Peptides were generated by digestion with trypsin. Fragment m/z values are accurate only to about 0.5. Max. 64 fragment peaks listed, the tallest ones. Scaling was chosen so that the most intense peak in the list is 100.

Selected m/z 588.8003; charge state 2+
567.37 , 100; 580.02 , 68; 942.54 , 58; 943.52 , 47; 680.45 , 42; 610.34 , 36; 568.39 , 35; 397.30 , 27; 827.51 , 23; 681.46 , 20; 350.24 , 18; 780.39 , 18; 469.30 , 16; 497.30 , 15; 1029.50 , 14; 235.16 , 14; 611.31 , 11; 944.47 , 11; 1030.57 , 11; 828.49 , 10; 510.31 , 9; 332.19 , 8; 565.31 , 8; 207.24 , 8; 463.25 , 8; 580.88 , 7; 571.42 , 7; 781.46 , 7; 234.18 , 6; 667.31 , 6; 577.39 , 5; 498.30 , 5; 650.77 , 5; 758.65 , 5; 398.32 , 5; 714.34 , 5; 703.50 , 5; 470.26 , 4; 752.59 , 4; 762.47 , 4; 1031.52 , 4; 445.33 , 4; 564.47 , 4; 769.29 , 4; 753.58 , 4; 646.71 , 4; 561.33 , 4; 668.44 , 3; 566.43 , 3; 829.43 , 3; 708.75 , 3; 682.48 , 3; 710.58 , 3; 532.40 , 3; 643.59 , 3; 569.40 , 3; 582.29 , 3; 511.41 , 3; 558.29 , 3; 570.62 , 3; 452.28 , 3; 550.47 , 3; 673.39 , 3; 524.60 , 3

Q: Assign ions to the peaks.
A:
* 234.18 = y2
* 397.30 = y3
* 510.31 = y4
* 567.37 = y5
* 680.45 = y6
* 827.51 = y7
* 942.54 = y8
* 1029.50 = y9
* 235.16 = b2
* 350.24 = b3
* 497.30 = b4
* 610.34 = b5
* 667.31 = b6
* 780.39 = b7
* 1030.57 = b9
* 332.19 = b3-H2O
* 762.47 = b7-H2O
* 207.24 = a2
* 469.30 = a4
* 582.29 = a5
* 580.02 = precursor-H2O^2
* 398.32 = y3 M+1
* 498.30 = b4 M+1
* 511.41 = y4 M+1
* 568.39 = y5 M+1
* 611.31 = b5 M+1
* 681.46 = y6 M+1
* 781.46 = b7 M+1
* 828.49 = y7 M+1
* 1031.52 = b9 M+1

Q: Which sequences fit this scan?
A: {"FSDFLGLYSK": "firm"}

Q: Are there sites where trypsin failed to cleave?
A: The peptide contains none.